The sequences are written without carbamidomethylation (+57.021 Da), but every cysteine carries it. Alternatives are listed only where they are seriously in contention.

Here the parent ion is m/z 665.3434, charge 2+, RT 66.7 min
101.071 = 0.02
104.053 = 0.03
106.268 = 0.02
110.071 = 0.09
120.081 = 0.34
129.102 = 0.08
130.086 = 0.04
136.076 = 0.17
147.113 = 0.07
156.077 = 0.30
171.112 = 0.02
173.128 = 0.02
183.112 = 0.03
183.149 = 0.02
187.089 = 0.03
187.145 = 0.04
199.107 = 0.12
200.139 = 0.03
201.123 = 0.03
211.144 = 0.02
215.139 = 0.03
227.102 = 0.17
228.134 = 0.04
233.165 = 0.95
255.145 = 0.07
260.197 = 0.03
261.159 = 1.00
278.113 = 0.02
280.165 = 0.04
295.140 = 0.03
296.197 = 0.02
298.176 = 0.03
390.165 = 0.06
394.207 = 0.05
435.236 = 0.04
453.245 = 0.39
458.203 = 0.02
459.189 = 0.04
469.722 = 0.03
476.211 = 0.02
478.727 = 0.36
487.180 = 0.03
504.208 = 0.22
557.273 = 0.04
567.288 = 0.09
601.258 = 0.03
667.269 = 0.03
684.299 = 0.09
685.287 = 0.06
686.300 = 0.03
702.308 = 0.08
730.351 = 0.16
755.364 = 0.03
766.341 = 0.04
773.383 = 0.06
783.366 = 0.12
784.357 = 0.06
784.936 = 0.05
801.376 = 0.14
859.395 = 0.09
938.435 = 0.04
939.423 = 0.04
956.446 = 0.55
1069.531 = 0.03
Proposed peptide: LFIPEYNPTVH
Posterior probability: 0.99
Mods: none | Chemical formula: C64H92N14O17 | Monoisotopic mass: 1328.6765 Da | Precursor error: -3.2 ppm | Species: Segatella baroniae | Measured neutral mass: 1328.672 Da | Peptide ends: one end was not made by the enzyme | Order not fixed by the main ion series: L1-F2, P8-T9
Explained peaks: y1 +H 156.077, y2 +V 255.145, y4 +PT 453.245, y5 +N 567.288, y6 +Y 730.351, y7 +E 859.395, y8 +P 956.446, y8++ 478.727, y9 +I 1069.531, b2 +LF 261.159, y4-H2O 435.236, y8-H2O 938.435, y8-NH3 939.423, y8-H2O++ 469.722, a2 233.165, internal-PT-CO 171.112, internal-TV-CO 173.128, internal-TV-H2O 183.112, internal-IP-CO 183.149, internal-PT 199.107, internal-TV 201.123, internal-IP 211.144, internal-PE 227.102, internal-YN 278.113, internal-PTV-H2O 280.165, internal-PTV 298.176, internal-PEY 390.165, internal-YNPT 476.211, internal-PEYN 504.208, internal-PEYNP 601.258, internal-PEYNPT 702.308, Imm-H 110.071, Imm-F 120.081, Imm-Y 136.076

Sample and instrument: Sampled organism(s): Segatella baroniae B14. Recorded for this sample: strain: B14; material: cells; medium: M2-B. The peptides result from digestion with trypsin. Which instrument and fragmentation? Q Exactive HF and HCD.